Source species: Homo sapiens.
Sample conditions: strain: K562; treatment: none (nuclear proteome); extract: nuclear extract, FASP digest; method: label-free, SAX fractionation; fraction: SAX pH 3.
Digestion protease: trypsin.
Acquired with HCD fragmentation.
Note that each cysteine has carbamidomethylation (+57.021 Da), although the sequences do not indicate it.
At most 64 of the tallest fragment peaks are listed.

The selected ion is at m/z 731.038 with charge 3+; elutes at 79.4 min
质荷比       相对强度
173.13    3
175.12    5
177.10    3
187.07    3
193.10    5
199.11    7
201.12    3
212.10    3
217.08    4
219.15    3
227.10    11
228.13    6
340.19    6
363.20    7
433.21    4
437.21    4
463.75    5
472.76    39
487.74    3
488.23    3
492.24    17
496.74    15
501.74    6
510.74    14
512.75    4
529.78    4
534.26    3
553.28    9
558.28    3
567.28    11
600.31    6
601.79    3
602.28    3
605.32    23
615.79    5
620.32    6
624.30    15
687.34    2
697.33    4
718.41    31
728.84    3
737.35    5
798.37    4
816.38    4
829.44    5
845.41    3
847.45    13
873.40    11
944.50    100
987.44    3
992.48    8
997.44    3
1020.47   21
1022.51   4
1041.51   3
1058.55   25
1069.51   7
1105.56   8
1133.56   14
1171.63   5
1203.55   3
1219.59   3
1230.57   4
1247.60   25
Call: RKGEESEGFLNPELLETSR (99%)
Formula: C93H151N27O34; Monoisotopic mass: 2190.0917 Da; Bond coverage: 13 of 18; Protein's organism: Homo sapiens; Measured neutral mass: 2190.092 Da
Peak identities:
  175.12 y1
  187.07 int GE
  199.11 int PE-CO
  212.10 int NP
  217.08 int ES
  227.10 int PE
  228.13 int LN
  340.19 int PEL
  363.20 y3
  437.21 b8++
  463.75 y8-H2O++
  472.76 y8++
  492.24 y4
  501.74 b9-H2O++
  510.74 b9++
  529.78 y9++
  558.28 b10-H2O++
  567.28 b10++
  600.31 b5
  605.32 y5
  615.79 b11-NH3++
  624.30 b11++
  687.34 b6
  718.41 y6
  728.84 b13-NH3++
  737.35 b13++
  798.37 b7-H2O
  816.38 b7
  829.44 y7-H2O
  845.41 a8
  847.45 y7
  873.40 b8
  944.50 y8
  992.48 a9
  1020.47 b9
  1041.51 y9-NH3
  1058.55 y9
  1105.56 a10
  1133.56 b10
  1171.63 y10
  1230.57 b11-NH3
  1247.60 b11